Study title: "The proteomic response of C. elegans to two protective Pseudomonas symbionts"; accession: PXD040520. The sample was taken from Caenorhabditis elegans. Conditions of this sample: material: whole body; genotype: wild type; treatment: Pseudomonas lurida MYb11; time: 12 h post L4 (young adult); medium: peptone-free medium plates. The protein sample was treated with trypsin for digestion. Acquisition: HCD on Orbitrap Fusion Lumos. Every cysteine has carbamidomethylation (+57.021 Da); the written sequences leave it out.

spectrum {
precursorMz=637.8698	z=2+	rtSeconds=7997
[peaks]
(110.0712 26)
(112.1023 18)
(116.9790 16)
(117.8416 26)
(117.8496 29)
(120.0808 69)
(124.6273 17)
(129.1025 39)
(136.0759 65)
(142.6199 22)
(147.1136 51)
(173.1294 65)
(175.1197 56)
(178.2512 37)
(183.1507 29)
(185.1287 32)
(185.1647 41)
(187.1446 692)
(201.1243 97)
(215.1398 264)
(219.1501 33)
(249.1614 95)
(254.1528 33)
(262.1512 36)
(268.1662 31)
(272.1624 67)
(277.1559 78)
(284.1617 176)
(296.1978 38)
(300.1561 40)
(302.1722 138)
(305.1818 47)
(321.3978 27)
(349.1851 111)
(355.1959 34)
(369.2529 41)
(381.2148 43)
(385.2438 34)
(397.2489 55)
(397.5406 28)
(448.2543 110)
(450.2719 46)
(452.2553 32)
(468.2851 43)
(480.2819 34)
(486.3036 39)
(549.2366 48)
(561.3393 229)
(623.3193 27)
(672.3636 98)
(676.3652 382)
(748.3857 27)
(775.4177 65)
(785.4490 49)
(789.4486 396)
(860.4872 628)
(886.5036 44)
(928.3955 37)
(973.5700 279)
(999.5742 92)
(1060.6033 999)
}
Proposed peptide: TLSLALDLVSSR, probability 0.99
Mods: none | Elemental formula: C55H99N15O19 | Precursor error: +0.7 ppm | Matched intensity: 75% | Bonds covered: 10 of 11 | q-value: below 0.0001 | Protein: Coatomer subunit beta (copb-1, Q9TYL9) | Residues: 341-352 | Species: Caenorhabditis elegans
Peak annotations: y1 +R at 175.12, y2 +S at 262.15, y3 +S at 349.19, y4 +V at 448.25, y5 +L at 561.34, y6 +D at 676.37, y7 +L at 789.45, y8 +A at 860.49, y9 +L at 973.57, y10 +S at 1060.60, b2 +TL at 215.14, b3 +S at 302.17, b3-H2O at 284.16, b4-H2O at 397.25, b5-H2O at 468.29, a2 at 187.14, int LS-CO at 173.13, int LA at 185.13, int LS at 201.12, int SLA-H2O at 254.15, int SLA at 272.16, int ALD at 300.16, int LSLA at 385.24